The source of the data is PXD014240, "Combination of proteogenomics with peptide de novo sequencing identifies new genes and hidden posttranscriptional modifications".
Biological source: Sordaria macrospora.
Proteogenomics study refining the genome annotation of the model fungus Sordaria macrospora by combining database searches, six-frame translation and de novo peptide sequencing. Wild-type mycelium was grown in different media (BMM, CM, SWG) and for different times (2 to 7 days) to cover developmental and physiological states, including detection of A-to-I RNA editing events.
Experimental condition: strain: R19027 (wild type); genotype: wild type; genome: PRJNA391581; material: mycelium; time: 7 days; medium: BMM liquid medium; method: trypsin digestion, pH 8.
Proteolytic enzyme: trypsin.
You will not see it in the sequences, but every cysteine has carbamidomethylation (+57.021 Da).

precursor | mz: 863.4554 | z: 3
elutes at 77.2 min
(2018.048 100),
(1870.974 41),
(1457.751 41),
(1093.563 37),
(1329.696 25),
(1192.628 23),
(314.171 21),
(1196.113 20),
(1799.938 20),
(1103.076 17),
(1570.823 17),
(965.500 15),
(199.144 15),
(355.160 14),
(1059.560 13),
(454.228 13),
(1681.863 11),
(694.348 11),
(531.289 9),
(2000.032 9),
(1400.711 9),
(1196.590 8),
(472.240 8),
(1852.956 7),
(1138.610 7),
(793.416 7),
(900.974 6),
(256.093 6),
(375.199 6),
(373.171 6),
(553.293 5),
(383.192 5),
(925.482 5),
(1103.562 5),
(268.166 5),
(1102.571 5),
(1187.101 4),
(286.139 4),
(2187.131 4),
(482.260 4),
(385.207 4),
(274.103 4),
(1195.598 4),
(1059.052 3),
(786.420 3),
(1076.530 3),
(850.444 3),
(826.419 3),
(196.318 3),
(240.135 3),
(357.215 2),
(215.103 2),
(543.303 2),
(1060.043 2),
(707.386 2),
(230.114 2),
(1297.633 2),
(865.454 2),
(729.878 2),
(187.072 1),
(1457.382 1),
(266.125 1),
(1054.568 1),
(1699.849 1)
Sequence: VVDASVFATQLGAHVQTAVYGVAER
Reliability: firm
Runners-up: n/a
Matched intensity: 79%
Bonds covered: 18 of 24
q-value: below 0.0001
From protein: Glucose-methanol-choline oxidoreductase N-terminal domain-containing protein (SMACR_00180, A0A8S9A8V0)
Neutral mass: 2587.344 Da
Stretches of unproven order: T9-Q10, T17-A18, G21-V22, A23-R25
Peak labels:
(2018.048 100) = y19,
(1870.974 41) = y18,
(1457.751 41) = y14,
(1093.563 37) = y10,
(1329.696 25) = y12,
(1192.628 23) = y11,
(314.171 21) = b3,
(1196.113 20) = unknown,
(1799.938 20) = y17,
(1103.076 17) = unknown,
(1570.823 17) = y15,
(965.500 15) = y9,
(199.144 15) = b2,
(355.160 14) = unknown,
(1059.560 13) = unknown,
(454.228 13) = b5-18,
(1681.863 11) = y16-17,
(694.348 11) = y6,
(531.289 9) = y5,
(2000.032 9) = y19-18,
(1400.711 9) = y13,
(1196.590 8) = unknown,
(472.240 8) = b5,
(1852.956 7) = y18-18,
(1138.610 7) = unknown,
(793.416 7) = y7,
(900.974 6) = unknown,
(256.093 6) = DAS-18 internal,
(375.199 6) = y3,
(373.171 6) = VDAS internal,
(553.293 5) = b6-18,
(383.192 5) = unknown,
(925.482 5) = unknown,
(1103.562 5) = unknown,
(268.166 5) = unknown,
(1102.571 5) = y21^2+,
(1187.101 4) = y23-17^2+,
(286.139 4) = VDA internal,
(2187.131 4) = y21-17,
(482.260 4) = unknown,
(385.207 4) = b4,
(274.103 4) = DAS internal,
(1195.598 4) = y23^2+,
(1059.052 3) = y20^2+,
(786.420 3) = unknown,
(1076.530 3) = y10-17,
(850.444 3) = unknown,
(826.419 3) = unknown,
(196.318 3) = unknown,
(240.135 3) = unknown,
(357.215 2) = a4,
(215.103 2) = VD internal,
(543.303 2) = unknown,
(1060.043 2) = unknown,
(707.386 2) = unknown,
(230.114 2) = TQ internal,
(1297.633 2) = unknown,
(865.454 2) = unknown,
(729.878 2) = unknown,
(187.072 1) = DA internal,
(1457.382 1) = unknown,
(266.125 1) = GAH internal,
(1054.568 1) = unknown,
(1699.849 1) = unknown